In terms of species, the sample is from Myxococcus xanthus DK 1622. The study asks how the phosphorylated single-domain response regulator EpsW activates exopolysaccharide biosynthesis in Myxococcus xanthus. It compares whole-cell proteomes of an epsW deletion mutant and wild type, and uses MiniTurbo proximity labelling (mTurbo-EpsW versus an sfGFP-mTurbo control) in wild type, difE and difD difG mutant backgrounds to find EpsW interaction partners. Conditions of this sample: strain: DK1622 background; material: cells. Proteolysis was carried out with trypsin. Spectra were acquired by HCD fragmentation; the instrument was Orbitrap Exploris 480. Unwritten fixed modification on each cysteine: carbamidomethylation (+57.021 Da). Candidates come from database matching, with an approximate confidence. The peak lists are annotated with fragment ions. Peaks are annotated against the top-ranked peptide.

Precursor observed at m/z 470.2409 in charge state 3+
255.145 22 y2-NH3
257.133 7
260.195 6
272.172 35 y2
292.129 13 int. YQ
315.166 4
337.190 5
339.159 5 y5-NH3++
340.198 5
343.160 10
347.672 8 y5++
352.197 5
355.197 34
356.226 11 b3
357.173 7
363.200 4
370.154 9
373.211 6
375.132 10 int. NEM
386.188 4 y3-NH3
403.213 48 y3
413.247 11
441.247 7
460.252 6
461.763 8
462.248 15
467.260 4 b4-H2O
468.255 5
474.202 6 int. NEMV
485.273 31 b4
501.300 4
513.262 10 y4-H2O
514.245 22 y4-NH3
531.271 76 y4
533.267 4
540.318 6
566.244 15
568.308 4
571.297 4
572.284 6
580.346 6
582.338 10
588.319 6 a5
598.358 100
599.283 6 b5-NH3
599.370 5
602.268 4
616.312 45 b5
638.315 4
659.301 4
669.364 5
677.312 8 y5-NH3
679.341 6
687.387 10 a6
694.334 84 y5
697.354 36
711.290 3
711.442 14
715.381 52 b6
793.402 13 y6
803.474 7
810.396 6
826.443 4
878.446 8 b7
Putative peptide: KLNEMVYQMPR
Estimated confidence: near certain, 99%
Mods: none | Formula: C61H101N17O17S2 | Theoretical neutral mass: 1407.7003 Da | Precursor mass error: +0.4 ppm | Share of listed intensity explained: 57% | Protein: Restriction/modification enzyme (MXAN_1808, Q1DBB9) | Location: 1350-1360 | Organism: Myxococcus xanthus | Precursor neutral mass: 1407.701 Da